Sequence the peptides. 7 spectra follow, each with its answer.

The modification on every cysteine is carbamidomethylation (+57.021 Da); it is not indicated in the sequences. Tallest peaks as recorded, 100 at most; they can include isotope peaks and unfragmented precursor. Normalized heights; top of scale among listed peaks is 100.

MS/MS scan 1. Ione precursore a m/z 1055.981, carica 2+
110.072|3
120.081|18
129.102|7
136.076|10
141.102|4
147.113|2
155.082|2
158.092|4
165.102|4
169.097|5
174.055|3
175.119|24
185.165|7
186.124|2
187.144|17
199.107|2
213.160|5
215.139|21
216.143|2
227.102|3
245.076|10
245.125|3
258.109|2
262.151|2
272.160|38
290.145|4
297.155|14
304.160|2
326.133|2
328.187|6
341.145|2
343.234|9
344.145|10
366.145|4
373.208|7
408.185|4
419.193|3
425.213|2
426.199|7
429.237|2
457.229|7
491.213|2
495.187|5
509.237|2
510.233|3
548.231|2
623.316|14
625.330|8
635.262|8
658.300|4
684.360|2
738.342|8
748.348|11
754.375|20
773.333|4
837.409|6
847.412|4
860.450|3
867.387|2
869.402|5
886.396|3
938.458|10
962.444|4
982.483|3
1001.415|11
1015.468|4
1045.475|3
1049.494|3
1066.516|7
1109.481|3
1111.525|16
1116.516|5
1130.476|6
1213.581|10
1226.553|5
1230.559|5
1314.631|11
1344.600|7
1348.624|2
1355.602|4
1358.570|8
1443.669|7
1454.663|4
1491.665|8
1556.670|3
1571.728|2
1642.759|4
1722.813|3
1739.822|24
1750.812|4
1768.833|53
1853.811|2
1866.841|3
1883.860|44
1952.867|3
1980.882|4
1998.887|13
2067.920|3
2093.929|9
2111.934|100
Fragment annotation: y1 at 175.119, y2 at 290.145, y3 at 419.193, y4 at 548.231, y5 at 635.262, y6 at 748.348, y7 at 847.412, y8 at 962.444, y9 at 1109.481, b2 at 213.160, b3 at 328.187, b4 at 457.229, y1-17 at 158.092, y9-64 at 1045.475, y10-64 at 1116.516, y11-64 at 1230.559, y12-64 at 1344.600, y13-64 at 1491.665, a2 at 185.165, a4 at 429.237, immonium F at 120.081
Putative peptide: LVDEVFNNAM[Oxidation]DVLSEEDR - 90%
Formula: C88H139N23O35S | Calculated mass: 2109.9525 Da

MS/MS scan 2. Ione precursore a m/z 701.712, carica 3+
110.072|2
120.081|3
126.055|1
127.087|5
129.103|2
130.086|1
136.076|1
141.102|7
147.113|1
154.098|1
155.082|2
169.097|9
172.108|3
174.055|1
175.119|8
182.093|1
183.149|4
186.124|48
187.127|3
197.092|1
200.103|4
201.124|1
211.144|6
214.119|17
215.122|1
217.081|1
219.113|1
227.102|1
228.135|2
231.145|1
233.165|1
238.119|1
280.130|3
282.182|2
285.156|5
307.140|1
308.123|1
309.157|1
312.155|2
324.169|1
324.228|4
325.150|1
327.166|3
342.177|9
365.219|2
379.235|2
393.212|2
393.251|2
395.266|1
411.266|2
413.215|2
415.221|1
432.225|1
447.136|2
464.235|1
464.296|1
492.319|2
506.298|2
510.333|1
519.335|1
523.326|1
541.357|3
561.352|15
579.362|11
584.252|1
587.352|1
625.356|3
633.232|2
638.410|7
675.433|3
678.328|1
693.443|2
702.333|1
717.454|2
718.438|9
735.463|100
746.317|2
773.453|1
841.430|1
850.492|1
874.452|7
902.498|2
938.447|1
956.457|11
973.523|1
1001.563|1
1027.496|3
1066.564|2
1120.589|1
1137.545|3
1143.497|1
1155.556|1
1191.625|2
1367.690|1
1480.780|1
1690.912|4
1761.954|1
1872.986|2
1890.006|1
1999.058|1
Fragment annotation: y1 at 175.119, y4 at 541.357, y5 at 638.410, y6 at 735.463, y7 at 850.492, y9 at 1066.564, y12 at 1367.690, y13 at 1480.780, y15 at 1690.912, y16 at 1761.954, y17 at 1890.006, b2 at 214.119, b3 at 342.177, b4 at 413.215, y17-17 at 1872.986, b2-17 at 197.092, b3-18 at 324.169, b3-17 at 325.150, a2 at 186.124, internal-AP-28 at 141.102, internal-AP at 169.097, internal-QA-28 at 172.108, internal-PL-28 at 183.149, internal-QA at 200.103, internal-LS at 201.124, internal-PL at 211.144, internal-DT at 217.081, internal-VQ at 228.135, internal-APL at 282.182, internal-PLL at 324.228, internal-APLL at 395.266, internal-PLLS at 411.266, internal-LSVD at 415.221, internal-DTDD at 447.136, internal-PPLR at 464.296, internal-PLLSV at 510.333, internal-PPPLR at 561.352, internal-PLLSVD at 625.356, a2 M+1 at 187.127, b2 M+1 at 215.122
Putative peptide: NVQAPLLSVDTDDPPPLRR - 99%
Formula: C91H151N27O30 | Calculated mass: 2102.1120 Da

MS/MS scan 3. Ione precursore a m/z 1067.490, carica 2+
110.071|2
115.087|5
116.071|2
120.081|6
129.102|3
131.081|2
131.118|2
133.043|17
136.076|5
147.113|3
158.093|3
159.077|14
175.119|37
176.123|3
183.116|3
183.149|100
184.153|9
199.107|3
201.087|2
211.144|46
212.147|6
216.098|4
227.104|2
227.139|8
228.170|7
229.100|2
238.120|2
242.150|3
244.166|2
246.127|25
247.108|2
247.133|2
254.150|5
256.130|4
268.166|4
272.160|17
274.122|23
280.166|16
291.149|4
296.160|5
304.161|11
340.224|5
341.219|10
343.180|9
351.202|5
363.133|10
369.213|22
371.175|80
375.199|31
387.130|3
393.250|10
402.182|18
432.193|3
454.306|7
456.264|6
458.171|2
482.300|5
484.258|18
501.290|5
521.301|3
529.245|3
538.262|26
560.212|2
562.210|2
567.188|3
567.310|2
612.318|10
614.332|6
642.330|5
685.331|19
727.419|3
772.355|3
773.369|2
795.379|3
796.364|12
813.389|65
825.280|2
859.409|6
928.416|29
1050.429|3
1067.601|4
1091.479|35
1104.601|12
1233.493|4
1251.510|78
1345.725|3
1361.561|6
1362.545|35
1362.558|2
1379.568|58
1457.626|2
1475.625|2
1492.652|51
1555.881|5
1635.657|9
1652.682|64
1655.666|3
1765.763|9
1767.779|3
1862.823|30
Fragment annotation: y1 at 175.119, y2 at 304.161, y3 at 375.199, y4 at 538.262, y5 at 685.331, y6 at 813.389, y7 at 928.416, y8 at 1091.479, y9 at 1251.510, y10 at 1379.568, y11 at 1492.652, y12 at 1652.682, y13 at 1765.763, y14 at 1862.823, b2 at 159.077, b3 at 272.160, b4 at 369.213, b5 at 482.300, b6 at 642.330, y1-17 at 158.093, y6-18 at 795.379, y6-17 at 796.364, y9-18 at 1233.493, y10-18 at 1361.561, y10-17 at 1362.545, y11-17 at 1475.625, y12-17 at 1635.657, b3-18 at 254.150, b4-18 at 351.202, a2 at 131.081, a3 at 244.166, a4 at 341.219, a5 at 454.306, a6 at 614.332, internal-LP-28 at 183.149, internal-AE at 201.087, internal-LP at 211.144, internal-LQ at 242.150, internal-IC-28 at 246.127, internal-GLP at 268.166, internal-IC at 274.122, internal-PIC at 371.175, internal-CLQ at 402.182, internal-LPIC at 484.258, internal-CLQC at 562.210, internal-QCYD at 567.188, internal-PICLQ at 612.318, internal-PICLQC at 772.355, immonium F at 120.081, immonium C(cam) at 133.043, immonium Y at 136.076, y1 M+1 at 176.123, internal-LP-28 M+1 at 184.153, internal-LP M+1 at 212.147, internal-IC-28 M+1 at 247.133, internal-PICLQC M+1 at 773.369, y10-18 M+1 at 1362.558
Putative peptide: TGLPICLQCYDQFYAER - 99%
Formula: C94H140N24O29S2 | Calculated mass: 2132.9659 Da

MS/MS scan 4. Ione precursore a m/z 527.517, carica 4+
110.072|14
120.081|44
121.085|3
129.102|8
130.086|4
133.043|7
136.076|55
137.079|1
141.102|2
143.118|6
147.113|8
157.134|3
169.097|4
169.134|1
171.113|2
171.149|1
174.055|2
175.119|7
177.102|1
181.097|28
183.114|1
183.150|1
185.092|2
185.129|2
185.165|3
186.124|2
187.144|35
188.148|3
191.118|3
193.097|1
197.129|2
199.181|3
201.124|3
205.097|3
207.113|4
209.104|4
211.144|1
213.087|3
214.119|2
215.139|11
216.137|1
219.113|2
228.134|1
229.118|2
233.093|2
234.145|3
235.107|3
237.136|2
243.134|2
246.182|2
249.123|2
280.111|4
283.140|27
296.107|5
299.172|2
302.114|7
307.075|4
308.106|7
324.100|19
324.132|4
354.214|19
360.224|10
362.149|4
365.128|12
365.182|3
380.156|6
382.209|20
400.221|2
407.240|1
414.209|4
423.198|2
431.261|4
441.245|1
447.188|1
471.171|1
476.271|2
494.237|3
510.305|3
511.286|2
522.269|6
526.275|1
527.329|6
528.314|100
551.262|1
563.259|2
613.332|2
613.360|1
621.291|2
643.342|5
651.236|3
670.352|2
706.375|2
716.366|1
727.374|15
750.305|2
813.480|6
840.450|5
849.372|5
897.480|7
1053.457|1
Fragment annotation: y1 at 147.113, y2 at 234.145, y4 at 476.271, y5 at 613.332, y6 at 670.352, y7 at 727.374, y8 at 840.450, y9 at 897.480, b2 at 215.139, y1-18 at 129.102, y1-17 at 130.086, y2-18 at 216.137, b2-18 at 197.129, a2 at 187.144, internal-GLG at 228.134, internal-HAD at 324.132, internal-VVHA at 407.240, internal-VHAD at 423.198, immonium H at 110.072, immonium F at 120.081, immonium F M+1 at 121.085, a2 M+1 at 188.148
Putative peptide: TLVVHADPDDFGLGGHELSK - 90%
Formula: C93H143N25O31 | Calculated mass: 2106.0382 Da

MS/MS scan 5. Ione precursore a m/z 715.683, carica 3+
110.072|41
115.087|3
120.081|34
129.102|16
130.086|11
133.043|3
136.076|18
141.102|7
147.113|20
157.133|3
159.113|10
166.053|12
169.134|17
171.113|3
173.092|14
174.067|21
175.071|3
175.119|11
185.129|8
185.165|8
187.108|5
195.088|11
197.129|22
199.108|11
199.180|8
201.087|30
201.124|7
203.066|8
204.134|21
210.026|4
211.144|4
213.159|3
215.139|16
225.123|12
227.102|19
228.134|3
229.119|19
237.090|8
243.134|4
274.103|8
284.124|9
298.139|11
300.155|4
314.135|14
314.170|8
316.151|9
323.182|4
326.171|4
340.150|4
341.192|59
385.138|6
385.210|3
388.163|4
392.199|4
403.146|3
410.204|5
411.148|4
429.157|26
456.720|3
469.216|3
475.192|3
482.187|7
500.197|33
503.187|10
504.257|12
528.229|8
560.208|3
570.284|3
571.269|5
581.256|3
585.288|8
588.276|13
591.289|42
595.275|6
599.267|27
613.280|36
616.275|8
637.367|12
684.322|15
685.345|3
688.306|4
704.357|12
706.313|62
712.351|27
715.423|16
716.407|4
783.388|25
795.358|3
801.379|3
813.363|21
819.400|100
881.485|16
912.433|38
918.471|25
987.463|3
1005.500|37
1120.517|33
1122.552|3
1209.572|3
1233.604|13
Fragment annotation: y1 at 147.113, y2 at 204.134, y3 at 341.192, y4 at 504.257, y5 at 591.289, y6 at 706.313, y7 at 819.400, y7^2+ at 410.204, y8 at 918.471, y9 at 1005.500, y10 at 1120.517, y11 at 1233.604, b2 at 197.129, b3 at 326.171, b5 at 528.229, b6 at 599.267, b7 at 712.351, b8 at 783.388, b9 at 912.433, y1-18 at 129.102, y1-17 at 130.086, y2-17 at 187.108, y3-18 at 323.182, y6-18 at 688.306, b6-18 at 581.256, b12-18 at 1209.572, a2 at 169.134, a6 at 571.269, internal-AI-28 at 157.133, internal-AE-28 at 173.092, internal-SD-28 at 175.071, internal-AI at 185.129, internal-VI-28 at 185.165, internal-HG at 195.088, internal-PE-28 at 199.108, internal-AE at 201.087, internal-LD-28 at 201.124, internal-SD at 203.066, internal-VI at 213.159, internal-EL-28 at 215.139, internal-EL-18 at 225.123, internal-PE at 227.102, internal-LD at 229.119, internal-EL at 243.134, internal-SDA at 274.103, internal-LDS-18 at 298.139, internal-DAI at 300.155, internal-PES at 314.135, internal-IAE at 314.170, internal-LDS at 316.151, internal-AIAE at 385.210, internal-SYH at 388.163, internal-ESDA at 403.146, internal-PESD at 429.157, internal-PESDA at 500.197, internal-DSYH at 503.187, internal-PESDAI at 613.280, immonium H at 110.072, immonium Y at 136.076
Putative peptide: VPESDAIAELDSVIDSYHGK - 98%
Formula: C93H145N23O35 | Calculated mass: 2144.0273 Da

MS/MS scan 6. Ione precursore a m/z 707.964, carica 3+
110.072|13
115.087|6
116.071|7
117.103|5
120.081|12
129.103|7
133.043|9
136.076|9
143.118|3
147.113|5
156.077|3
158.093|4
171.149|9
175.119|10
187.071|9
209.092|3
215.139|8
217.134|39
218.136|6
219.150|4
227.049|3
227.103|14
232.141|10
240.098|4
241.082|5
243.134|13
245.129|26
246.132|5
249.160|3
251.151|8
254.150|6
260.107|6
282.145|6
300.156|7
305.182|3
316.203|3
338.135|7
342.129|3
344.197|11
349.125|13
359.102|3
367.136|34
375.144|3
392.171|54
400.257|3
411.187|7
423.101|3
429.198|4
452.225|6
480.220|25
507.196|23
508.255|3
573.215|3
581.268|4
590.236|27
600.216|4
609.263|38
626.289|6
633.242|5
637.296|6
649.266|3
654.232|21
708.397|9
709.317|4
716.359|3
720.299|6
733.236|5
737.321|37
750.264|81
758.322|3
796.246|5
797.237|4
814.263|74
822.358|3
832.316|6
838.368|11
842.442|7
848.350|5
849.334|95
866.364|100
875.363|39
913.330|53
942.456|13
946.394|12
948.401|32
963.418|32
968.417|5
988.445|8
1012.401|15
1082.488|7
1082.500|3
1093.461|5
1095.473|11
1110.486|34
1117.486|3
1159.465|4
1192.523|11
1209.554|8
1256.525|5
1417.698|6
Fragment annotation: y1 at 175.119, y2 at 232.141, y3 at 392.171, y4 at 507.196, y5 at 654.232, y6 at 814.263, y7 at 913.330, y8 at 1012.401, y9 at 1159.465, y10 at 1256.525, b3 at 367.136, b4 at 480.220, b5 at 609.263, b6 at 737.321, b7 at 866.364, b8 at 963.418, b9 at 1110.486, b10 at 1209.554, y1-17 at 158.093, y3-17 at 375.144, y5-64 at 590.236, y6-64 at 750.264, y6-18 at 796.246, y6-17 at 797.237, y8-64 at 948.401, y9-64 at 1095.473, b3-18 at 349.125, b6-17 at 720.299, b7-18 at 848.350, b7-17 at 849.334, b8-17 at 946.394, b9-17 at 1093.461, b10-17 at 1192.523, a4 at 452.225, a5 at 581.268, a6 at 709.317, a7 at 838.368, a9 at 1082.488, internal-EP-18 at 209.092, internal-LE-28 at 215.139, internal-PF-28 at 217.134, internal-EP at 227.103, internal-LE at 243.134, internal-PF at 245.129, internal-HL at 251.151, internal-VC at 260.107, internal-PFV at 344.197, internal-CM[Oxidation]D at 423.101, internal-HLEQ at 508.255, immonium H at 110.072, immonium F at 120.081, immonium C(cam) at 133.043, internal-PF-28 M+1 at 218.136, internal-PF M+1 at 246.132
Putative peptide: NDHLEQEPFVVCM[Oxidation]DCGR - 99%
Formula: C86H132N26O31S3 | Calculated mass: 2120.8714 Da

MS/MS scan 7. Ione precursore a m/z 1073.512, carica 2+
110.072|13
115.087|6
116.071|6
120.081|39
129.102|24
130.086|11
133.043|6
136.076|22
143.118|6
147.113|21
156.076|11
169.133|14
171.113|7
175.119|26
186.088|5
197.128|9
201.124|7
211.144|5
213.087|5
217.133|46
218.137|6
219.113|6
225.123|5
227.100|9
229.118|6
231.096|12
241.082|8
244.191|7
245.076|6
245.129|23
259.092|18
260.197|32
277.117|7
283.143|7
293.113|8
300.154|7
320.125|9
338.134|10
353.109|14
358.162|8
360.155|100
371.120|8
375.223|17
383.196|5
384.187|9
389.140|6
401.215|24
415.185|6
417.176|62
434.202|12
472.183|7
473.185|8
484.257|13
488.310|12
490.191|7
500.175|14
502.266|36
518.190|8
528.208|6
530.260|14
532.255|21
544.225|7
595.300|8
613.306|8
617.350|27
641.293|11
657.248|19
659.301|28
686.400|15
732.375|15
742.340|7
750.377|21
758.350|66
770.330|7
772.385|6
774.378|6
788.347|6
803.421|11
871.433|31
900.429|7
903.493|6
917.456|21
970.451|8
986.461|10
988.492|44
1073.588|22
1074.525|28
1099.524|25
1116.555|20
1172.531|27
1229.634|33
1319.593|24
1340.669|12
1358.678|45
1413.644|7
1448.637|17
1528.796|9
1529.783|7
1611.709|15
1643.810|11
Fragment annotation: y1 at 147.113, y2 at 260.197, y3 at 375.223, y4 at 488.310, y5 at 617.350, y6 at 732.375, y7 at 803.421, y8 at 917.456, y9 at 988.492, y10 at 1116.555, y11 at 1229.634, y12 at 1358.678, y14 at 1528.796, y15 at 1643.810, b2 at 259.092, b7 at 788.347, y1-18 at 129.102, y1-17 at 130.086, y8-17 at 900.429, y10-17 at 1099.524, y12-18 at 1340.669, b2-18 at 241.082, b3-18 at 338.134, b6-18 at 657.248, b7-18 at 770.330, a2 at 231.096, internal-GIE at 300.154, internal-FDG at 320.125, internal-DEL at 358.162, internal-PFD at 360.155, internal-DGIE at 415.185, internal-PFDG at 417.176, internal-DELD at 473.185, internal-PFDGI at 530.260, internal-PFDGIE at 659.301, immonium F at 120.081, y14 M+1 at 1529.783
Putative peptide: EEPFDGIELQANADELDLK - 99%
Formula: C93H144N22O36 | Calculated mass: 2145.0114 Da

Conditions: Organisms in this study: Spodoptera frugiperda and Trichoplusia ni. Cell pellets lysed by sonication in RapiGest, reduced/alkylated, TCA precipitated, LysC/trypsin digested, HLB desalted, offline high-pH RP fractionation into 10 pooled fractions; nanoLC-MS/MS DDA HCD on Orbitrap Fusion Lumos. Protein cleavage by trypsin. Fragment m/z values are singly charged equivalents where a charge could be assigned, and as recorded otherwise.